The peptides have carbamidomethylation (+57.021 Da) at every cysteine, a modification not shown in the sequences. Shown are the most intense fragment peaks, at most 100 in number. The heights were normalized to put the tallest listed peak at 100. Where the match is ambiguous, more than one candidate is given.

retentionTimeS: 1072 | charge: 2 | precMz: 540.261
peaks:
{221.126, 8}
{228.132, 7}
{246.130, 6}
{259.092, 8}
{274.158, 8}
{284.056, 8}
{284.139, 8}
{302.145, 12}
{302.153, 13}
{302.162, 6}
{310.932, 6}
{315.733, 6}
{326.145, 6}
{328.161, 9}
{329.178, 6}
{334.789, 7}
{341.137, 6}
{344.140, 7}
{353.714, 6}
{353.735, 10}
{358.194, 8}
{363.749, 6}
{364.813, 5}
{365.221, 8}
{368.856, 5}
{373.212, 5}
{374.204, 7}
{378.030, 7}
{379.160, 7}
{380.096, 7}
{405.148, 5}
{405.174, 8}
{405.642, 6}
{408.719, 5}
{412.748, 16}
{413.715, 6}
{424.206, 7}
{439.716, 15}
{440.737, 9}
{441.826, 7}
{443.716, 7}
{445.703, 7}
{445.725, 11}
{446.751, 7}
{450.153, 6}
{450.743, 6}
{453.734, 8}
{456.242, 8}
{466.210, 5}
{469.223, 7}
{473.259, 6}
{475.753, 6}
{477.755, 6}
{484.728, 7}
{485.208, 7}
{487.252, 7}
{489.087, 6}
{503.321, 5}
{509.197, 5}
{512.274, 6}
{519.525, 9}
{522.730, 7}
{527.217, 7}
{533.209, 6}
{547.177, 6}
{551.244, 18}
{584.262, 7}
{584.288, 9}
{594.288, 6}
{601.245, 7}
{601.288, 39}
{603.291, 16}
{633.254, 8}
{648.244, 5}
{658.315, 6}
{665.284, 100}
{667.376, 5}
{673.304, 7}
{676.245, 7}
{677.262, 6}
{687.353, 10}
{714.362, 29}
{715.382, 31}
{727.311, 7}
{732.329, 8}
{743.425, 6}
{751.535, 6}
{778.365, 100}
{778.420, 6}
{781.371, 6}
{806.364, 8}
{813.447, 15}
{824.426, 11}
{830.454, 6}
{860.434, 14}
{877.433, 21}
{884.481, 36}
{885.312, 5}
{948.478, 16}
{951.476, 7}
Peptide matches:
* MAVLNEQM(ox)K, probability 0.99
Mods: oxidation on M8
Elemental formula: C44H78N12O15S2
Monoisotopic mass: 1078.5151 Da
Matched intensity: 32%
Bond coverage: 6 of 8
Protein: Nuclear autoantigenic sperm protein (NASP, Q2T9P4)
Taxon: Bos taurus
Order taken from the database: Q7-K9
Annotated peaks: 274.16: a(3), 284.14: b(3)-H2O, 302.15: b(3), 405.17: y(3)-NH3, 456.24: internal VLNE, 551.24: y(4), 601.29: y(5)-CH4SO, 658.32: b(6), 665.28: y(5), 778.37: y(6), 877.43: y(7), 948.48: y(8)

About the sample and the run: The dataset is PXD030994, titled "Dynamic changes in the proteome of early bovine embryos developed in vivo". The sample is from Bos taurus. Conditions of this sample: strain: Holstein (donor dams); material: pooled embryos; setting: developed in vivo; time: blastocyst. Digested with trypsin. Note that the instrument was timsTOF Pro.